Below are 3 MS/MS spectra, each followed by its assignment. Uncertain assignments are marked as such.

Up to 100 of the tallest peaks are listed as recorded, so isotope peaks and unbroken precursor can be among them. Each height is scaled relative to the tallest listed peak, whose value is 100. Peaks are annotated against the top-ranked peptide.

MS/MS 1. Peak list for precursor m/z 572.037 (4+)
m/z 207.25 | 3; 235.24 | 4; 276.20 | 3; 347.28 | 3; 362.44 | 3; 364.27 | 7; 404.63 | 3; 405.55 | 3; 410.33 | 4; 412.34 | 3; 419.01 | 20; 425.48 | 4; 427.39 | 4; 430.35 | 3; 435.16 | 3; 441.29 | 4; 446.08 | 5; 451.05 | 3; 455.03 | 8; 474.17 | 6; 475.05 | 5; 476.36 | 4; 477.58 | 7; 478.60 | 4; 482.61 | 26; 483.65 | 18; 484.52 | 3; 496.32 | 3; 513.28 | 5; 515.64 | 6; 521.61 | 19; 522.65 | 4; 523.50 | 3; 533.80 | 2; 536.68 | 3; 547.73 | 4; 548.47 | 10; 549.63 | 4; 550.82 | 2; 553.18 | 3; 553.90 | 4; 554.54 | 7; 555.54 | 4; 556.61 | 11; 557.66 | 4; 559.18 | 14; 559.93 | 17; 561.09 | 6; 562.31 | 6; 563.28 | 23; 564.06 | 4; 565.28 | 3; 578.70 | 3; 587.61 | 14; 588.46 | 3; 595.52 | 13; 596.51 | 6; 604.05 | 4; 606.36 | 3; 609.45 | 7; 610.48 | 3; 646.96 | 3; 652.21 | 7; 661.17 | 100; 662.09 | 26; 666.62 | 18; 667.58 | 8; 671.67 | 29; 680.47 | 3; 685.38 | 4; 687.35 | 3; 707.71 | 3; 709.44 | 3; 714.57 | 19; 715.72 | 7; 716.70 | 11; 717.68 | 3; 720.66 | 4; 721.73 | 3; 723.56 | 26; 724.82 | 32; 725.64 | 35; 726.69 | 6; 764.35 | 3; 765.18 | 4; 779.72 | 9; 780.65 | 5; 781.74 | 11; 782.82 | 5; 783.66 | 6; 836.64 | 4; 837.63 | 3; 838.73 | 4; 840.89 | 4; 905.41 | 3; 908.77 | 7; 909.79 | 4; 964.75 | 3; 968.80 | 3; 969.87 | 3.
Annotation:
mz,ion
347.28,y3 +TAR
476.36,y4 +E
587.61,y10²⁺
661.17,y11²⁺ +F
724.82,y12²⁺ +Q
781.74,y13²⁺ +L
521.61,y13³⁺
496.32,b5
723.56,b7 +IN
419.01,b8²⁺ +L
482.61,b9²⁺ +Q
556.61,b10²⁺ +F
Possible peptides: {"AHAESINLQFEKPVDEETAR isolated at M+1": "98%"}
Modified residues: none | Elemental formula: C98H154N28O35 | Matched intensity: 33% | Backbone bonds with an ion: 7 of 19 | Protein: aspartate-semialdehyde dehydrogenase (SELMODRAFT_145440, D8RAY0) | Stretches of unproven order: A1-S5, I6-N7, E11-E16, T18-R20

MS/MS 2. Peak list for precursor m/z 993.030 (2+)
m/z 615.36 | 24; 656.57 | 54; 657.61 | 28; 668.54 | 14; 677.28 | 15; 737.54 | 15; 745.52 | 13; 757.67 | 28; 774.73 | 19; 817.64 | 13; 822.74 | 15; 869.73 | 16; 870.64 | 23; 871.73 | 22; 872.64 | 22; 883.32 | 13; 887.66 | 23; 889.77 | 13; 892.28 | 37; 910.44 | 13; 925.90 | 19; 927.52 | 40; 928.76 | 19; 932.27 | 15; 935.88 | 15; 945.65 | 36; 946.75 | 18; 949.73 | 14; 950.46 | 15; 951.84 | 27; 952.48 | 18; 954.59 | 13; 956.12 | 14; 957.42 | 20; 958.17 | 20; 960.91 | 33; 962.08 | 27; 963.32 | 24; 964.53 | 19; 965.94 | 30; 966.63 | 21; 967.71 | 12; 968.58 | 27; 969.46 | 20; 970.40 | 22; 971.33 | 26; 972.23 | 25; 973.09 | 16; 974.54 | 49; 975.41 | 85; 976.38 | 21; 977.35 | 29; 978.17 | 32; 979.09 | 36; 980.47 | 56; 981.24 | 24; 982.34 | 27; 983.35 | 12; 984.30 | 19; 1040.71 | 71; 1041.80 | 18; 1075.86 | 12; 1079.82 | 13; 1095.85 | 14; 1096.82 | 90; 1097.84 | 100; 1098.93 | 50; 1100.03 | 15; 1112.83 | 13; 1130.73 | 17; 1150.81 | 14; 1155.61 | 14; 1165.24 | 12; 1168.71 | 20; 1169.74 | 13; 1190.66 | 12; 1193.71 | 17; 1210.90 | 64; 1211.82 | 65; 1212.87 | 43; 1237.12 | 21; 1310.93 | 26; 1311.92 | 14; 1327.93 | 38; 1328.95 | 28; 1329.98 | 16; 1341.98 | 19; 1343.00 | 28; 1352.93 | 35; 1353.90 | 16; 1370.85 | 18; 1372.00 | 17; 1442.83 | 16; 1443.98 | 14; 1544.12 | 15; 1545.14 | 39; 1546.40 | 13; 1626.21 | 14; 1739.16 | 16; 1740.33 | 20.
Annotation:
mz,ion
656.57,y6
757.67,y7 +T
1096.82,y10 +PQN
1210.90,y11 +N
1341.98,y12 +M
1442.83,y13 +T
935.88,y18²⁺
887.66,b9
1112.83,b11 +PQ
1327.93,b13 +NT
870.64,b9-NH3
966.63,b10-H2O
657.61,y6 M+1
1328.95,b13 M+1
1443.98,y13 M+1
Possible peptides: {"IGAVVTTMNPQNTPAEIAR isolated at M+2": "75%", "IGAVVTTMNPQN[Deamidated]TPAEIAR isolated at M+1": "10%"}
A deamidated peptide is hard to tell from a heavier isotope of the unmodified one.

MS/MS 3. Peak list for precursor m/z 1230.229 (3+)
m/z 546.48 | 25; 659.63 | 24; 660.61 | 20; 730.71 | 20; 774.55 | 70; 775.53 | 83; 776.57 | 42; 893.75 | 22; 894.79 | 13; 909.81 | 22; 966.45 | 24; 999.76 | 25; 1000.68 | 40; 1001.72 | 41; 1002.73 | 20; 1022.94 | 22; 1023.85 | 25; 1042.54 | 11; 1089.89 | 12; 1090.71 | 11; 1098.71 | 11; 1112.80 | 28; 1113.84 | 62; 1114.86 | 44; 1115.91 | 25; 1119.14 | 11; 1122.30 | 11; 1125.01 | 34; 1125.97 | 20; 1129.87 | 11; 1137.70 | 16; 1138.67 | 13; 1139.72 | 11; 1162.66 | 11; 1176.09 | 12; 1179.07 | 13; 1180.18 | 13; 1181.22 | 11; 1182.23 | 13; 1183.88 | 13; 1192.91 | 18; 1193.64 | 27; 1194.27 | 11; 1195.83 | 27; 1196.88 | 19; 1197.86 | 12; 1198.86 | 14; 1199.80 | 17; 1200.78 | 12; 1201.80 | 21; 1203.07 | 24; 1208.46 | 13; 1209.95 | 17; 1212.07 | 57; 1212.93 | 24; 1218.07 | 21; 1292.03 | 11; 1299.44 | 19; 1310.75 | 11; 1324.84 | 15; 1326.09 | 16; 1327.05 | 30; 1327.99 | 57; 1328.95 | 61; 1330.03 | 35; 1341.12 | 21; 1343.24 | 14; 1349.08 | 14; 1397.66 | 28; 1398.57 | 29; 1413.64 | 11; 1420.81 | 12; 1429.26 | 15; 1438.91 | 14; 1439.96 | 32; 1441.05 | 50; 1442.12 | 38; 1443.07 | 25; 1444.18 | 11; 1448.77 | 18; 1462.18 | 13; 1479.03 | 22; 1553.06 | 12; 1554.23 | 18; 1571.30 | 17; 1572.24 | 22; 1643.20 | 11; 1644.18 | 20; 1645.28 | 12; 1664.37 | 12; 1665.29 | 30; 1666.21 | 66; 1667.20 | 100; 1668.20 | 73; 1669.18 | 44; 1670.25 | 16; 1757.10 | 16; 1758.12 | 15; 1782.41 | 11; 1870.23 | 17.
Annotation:
mz,ion
909.81,y16²⁺
966.45,y17²⁺ +L
1022.94,y18²⁺ +L
1125.01,y20²⁺ +GF
1218.07,y21²⁺ +W
1343.24,y23²⁺ +SY
1644.18,y29²⁺
1397.66,b26²⁺
1479.03,b27²⁺ +Y
1571.30,b29²⁺ +AL
1664.37,b30²⁺ +W
1757.10,y31²⁺ or b32²⁺
Possible peptides: {"SSLLGDEEGNSYWGFLLTM[Oxidation]GSTEGN[Deamidated]MYALWNAR isolated at M+2": "60%"}

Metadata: Organism of origin: Selaginella moellendorffii. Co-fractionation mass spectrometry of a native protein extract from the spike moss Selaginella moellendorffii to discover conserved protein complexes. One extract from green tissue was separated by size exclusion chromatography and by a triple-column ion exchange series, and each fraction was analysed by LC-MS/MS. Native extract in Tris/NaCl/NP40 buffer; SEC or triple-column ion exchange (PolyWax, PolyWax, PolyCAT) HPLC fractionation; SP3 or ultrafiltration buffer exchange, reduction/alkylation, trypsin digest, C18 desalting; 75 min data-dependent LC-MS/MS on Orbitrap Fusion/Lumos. The sample: run type: fraction series; material: green tissue; extract: native protein extract, size exclusion chromatography; fraction: SEC fraction 23. Proteolysis: trypsin. Data acquired on Orbitrap Fusion Lumos. The fragment scans are low resolution (about ±0.5 m/z).